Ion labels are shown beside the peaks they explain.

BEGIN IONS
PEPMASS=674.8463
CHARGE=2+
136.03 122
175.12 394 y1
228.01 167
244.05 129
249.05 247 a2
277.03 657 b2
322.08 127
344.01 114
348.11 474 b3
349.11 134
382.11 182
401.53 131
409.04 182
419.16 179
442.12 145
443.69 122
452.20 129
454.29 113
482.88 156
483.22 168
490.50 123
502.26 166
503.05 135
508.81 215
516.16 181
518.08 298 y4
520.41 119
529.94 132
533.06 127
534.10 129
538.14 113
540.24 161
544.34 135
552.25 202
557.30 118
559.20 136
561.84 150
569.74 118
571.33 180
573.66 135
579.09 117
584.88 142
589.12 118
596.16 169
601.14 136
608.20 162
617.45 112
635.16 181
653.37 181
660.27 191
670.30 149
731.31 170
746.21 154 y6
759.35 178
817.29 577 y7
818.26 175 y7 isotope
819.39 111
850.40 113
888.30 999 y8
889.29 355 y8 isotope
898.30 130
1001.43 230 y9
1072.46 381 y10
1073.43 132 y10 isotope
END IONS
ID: FEAIAAEVQTNR (firm)
Modified residues: none
Mass error: -0.2 ppm
Organism: Trichodesmium erythraeum
Precursor neutral mass: 1347.678 Da
Order not shown by the fragments: F1-E2, E7-V8, Q9-N11

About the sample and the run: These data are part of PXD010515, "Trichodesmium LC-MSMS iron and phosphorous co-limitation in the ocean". Derived from Trichodesmium erythraeum IMS101. The sample: strain: IMS101. The enzyme used for digestion was trypsin. Instrument for these spectra: Orbitrap Fusion. Expect fragment mass errors of up to 0.5 m/z.